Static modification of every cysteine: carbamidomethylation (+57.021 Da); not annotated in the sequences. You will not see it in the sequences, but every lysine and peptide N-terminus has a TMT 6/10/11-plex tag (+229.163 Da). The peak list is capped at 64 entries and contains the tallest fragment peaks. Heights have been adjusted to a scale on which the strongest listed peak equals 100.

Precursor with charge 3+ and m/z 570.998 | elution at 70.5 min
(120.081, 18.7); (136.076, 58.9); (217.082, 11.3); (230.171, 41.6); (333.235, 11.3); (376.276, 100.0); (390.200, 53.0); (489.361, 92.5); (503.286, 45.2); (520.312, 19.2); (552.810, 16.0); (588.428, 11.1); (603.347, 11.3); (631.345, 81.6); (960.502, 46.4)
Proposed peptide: CLQLTDYVIK [0.99]
Mods: only the fixed ones
Explained intensity: 89%
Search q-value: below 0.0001
Protein: Large ribosomal subunit protein eL14 (rpl14, Q6DRN7)
Location: 54-63
Neutral mass: 1709.972 Da
Order not fixed by the main ion series: L4-D6
Annotated peaks:
376.276 → y1
489.361 → y2
631.345 → b3
136.076 → Y immonium
390.200 → b1
960.502 → b6
503.286 → b2
230.171 → whole tag
603.347 → a3
217.082 → internal TD
588.428 → y3

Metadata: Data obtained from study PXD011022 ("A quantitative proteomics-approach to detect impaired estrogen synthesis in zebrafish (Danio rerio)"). This sample is of Danio rerio origin. Conditions of this sample: material: testis; time: 21 days exposure. Proteolysis was carried out with trypsin. Mass spectrometer used: Q Exactive.